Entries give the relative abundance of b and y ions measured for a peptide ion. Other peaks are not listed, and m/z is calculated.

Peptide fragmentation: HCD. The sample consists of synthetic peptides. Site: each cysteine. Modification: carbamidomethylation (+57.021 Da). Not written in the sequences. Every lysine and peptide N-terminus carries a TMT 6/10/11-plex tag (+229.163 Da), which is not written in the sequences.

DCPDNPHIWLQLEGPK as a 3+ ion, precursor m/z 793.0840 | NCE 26
345.20  5 "b1" / 376.28  5 "y1" / 473.33  30 "y2" / 530.35  70 "y3" / 533.23  100 "b7++" / 589.78  90 "b8++"
659.39  45 "y4" / 682.82  55 "b9++" / 717.31  15 "b4" / 739.36  65 "b10++" / 772.48  40 "y5" / 773.95  5 "y11++"
803.39  65 "b11++" / 830.97  5 "y12++" / 831.35  25 "b5" / 859.93  35 "b12++" / 900.54  35 "y6" / 924.45  50 "b13++"
952.96  20 "b14++" / 1013.62  25 "y7" / 1065.46  10 "b7" / 1178.55  5 "b8" / 1199.70  35 "y8" / 1312.78  5 "y9"

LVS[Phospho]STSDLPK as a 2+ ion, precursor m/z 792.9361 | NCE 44
343.25  85 "b1" / 376.28  43 "y1" / 442.32  21 "b2" / 473.33  100 "y2" / 586.41  25 "y3" / 701.44  2 "y4"
788.47  2 "y5" / 976.55  2 "y7"

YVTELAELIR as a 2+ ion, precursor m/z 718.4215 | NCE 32
175.12  100 "y1" / 288.20  8 "y2" / 393.23  94 "b1" / 401.29  63 "y3" / 492.30  53 "b2" / 530.33  6 "y4"
593.35  21 "b3" / 601.37  13 "y5" / 714.45  54 "y6" / 722.39  79 "b4" / 835.48  44 "b5" / 843.49  15 "y7"
906.51  44 "b6" / 944.54  56 "y8" / 1035.56  98 "b7" / 1043.61  61 "y9" / 1148.64  41 "b8" / 1261.72  21 "b9"

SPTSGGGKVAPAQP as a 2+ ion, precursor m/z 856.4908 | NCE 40
116.07  8 "y1" / 244.13  3 "y2" / 315.17  3 "y3" / 317.20  87 "b1" / 412.22  9 "y4" / 414.26  2 "b2"
483.26  4 "y5" / 515.30  9 "b3" / 565.83  69 "b8++" / 602.33  10 "b4" / 615.37  79 "b9++" / 650.88  100 "b10++"
659.36  7 "b5" / 699.41  16 "b11++" / 716.38  6 "b6" / 734.93  38 "b12++" / 773.40  7 "b7" / 798.96  31 "b13++"
996.60  2 "y8" / 1130.66  20 "b8" / 1229.73  11 "b9" / 1300.76  9 "b10" / 1395.78  4 "y13"

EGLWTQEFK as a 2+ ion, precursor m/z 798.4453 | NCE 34
359.21  55 "b1" / 376.28  58 "y1" / 416.23  84 "b2" / 523.34  55 "y2" / 529.32  100 "b3" / 652.39  32 "y3"
715.40  50 "b4" / 780.45  31 "y4" / 816.45  29 "b5" / 881.49  47 "y5" / 944.50  27 "b6" / 1067.57  29 "y6"
1073.55  33 "b7" / 1180.66  5 "y7" / 1220.61  13 "b8" / 1237.68  22 "y8"

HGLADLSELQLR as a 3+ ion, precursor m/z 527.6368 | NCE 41
175.12  50 "y1" / 184.12  26 "b1++" / 212.63  24 "b2++" / 269.17  30 "b3++" / 288.20  17 "y2" / 304.69  20 "b4++"
362.20  74 "b5++" / 367.23  33 "b1" / 416.26  24 "y3" / 418.75  2 "b6++" / 424.25  98 "b2" / 462.26  3 "b7++"
529.35  62 "y4" / 537.33  52 "b3" / 608.37  24 "b4" / 658.39  42 "y5" / 723.40  100 "b5" / 745.42  92 "y6"
836.48  4 "b6" / 858.50  19 "y7" / 973.53  14 "y8" / 1044.57  7 "y9"

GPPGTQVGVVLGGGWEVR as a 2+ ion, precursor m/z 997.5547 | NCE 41
175.12  57 "y1" / 274.19  59 "y2" / 287.19  100 "b1" / 384.24  21 "b2" / 403.23  5 "y3" / 538.32  11 "b4"
589.31  5 "y4" / 639.37  25 "b5" / 646.33  8 "y5" / 703.35  11 "y6" / 760.37  19 "y7" / 767.42  33 "b6"
854.46  10 "y17++" / 866.49  10 "b7" / 873.46  21 "y8" / 923.51  25 "b8" / 972.53  17 "y9" / 1022.58  20 "b9"
1071.59  4 "y10" / 1121.65  10 "b10" / 1128.62  34 "y11" / 1227.68  18 "y12" / 1234.74  4 "b11" / 1355.74  7 "y13"
1513.81  6 "y15" / 1610.86  8 "y16"

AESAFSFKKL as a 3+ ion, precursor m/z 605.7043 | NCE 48
132.10  21 "y1" / 301.21  85 "b1" / 430.25  87 "b2" / 489.36  64 "y2" / 517.28  100 "b3" / 588.32  98 "b4"
614.40  9 "y6++" / 649.92  10 "y7++" / 735.39  62 "b5" / 822.42  48 "b6" / 969.49  19 "b7"

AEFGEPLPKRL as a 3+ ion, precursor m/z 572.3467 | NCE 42
288.20  8 "y2" / 301.21  35 "b1" / 371.76  19 "y4++" / 428.30  2 "y5++" / 430.25  57 "b2" / 476.83  100 "y6++"
541.35  2 "y7++" / 569.86  4 "y8++" / 577.32  21 "b3" / 634.34  44 "b4" / 643.40  12 "y9++" / 645.46  1 "y3"
707.92  7 "y10++" / 714.42  5 "b9++" / 742.51  16 "y4" / 763.38  85 "b5" / 855.60  1 "y5" / 860.44  5 "b6"
952.65  13 "y6" / 973.52  6 "b7" / 1138.71  4 "y8" / 1285.78  2 "y9"

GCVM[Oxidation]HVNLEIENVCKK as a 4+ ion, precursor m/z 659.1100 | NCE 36
287.19  2 "b1" / 367.27  3 "y2++" / 376.28  34 "y1" / 415.70  58 "b5++" / 447.22  18 "b2" / 447.29  9 "y3++"
465.23  14 "b6++" / 496.82  9 "y4++" / 522.25  25 "b7++" / 546.29  46 "b3" / 553.84  24 "y5++" / 578.79  7 "b8++"
618.36  43 "y6++" / 647.70  5 "y12+++" / 674.90  46 "y7++" / 693.33  64 "b4" / 733.53  4 "y2" / 739.43  60 "y8++"
795.97  40 "y9++" / 830.39  11 "b5" / 852.99  100 "y10++" / 893.56  16 "y3" / 902.52  25 "y11++" / 971.05  4 "y12++"
992.63  4 "y4" / 1106.68  8 "y5" / 1235.72  10 "y6" / 1348.80  4 "y7"

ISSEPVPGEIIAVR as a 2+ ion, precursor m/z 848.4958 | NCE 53
175.12  100 "y1" / 274.19  14 "y2" / 343.25  76 "b1" / 345.22  13 "y3" / 430.29  59 "b2" / 458.31  8 "y4"
517.32  42 "b3" / 571.39  11 "y5" / 646.36  82 "b4" / 700.44  2 "y6" / 743.41  29 "b5" / 757.46  3 "y7"
842.48  13 "b6" / 854.51  8 "y8" / 1050.63  6 "y10"

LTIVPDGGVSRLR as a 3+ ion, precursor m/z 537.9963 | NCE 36
175.12  11 "y1" / 266.17  1 "y4++" / 288.20  2 "y2" / 343.25  8 "b1" / 344.22  1 "y6++" / 372.73  100 "y7++"
430.24  1 "y8++" / 444.30  22 "y3" / 478.77  20 "y9++" / 528.30  4 "y10++" / 531.34  3 "y4" / 557.39  42 "b3"
584.84  2 "y11++" / 635.37  7 "y12++" / 656.45  29 "b4" / 662.89  6 "b11++" / 719.43  3 "b12++" / 744.45  9 "y7"
859.47  3 "y8" / 868.53  20 "b6" / 956.53  13 "y9" / 982.58  2 "b8" / 1055.60  1 "y10"

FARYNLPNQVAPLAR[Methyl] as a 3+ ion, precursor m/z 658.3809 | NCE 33
189.13  77 "y1" / 235.66  12 "y4++" / 302.69  12 "b3++" / 377.24  6 "b1" / 441.25  31 "b5++" / 470.31  49 "y4"
490.29  29 "y9++" / 497.79  25 "b6++" / 541.35  71 "y5" / 546.31  14 "b7++" / 546.83  13 "y10++" / 603.34  27 "b8++"
640.41  46 "y6" / 667.36  98 "b9++" / 716.90  63 "b10++" / 752.42  100 "b11++" / 768.47  19 "y7" / 798.95  8 "y14++"
857.49  22 "b13++" / 882.52  23 "y8" / 893.00  24 "b14++" / 979.57  49 "y9" / 994.57  15 "b6"

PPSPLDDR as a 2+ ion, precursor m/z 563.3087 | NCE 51
175.12  100 "y1" / 290.15  74 "y2" / 308.16  1 "y5++" / 327.22  5 "b1" / 405.17  4 "y3" / 511.31  23 "b3"
615.31  6 "y5" / 702.34  1 "y6" / 799.39  5 "y7"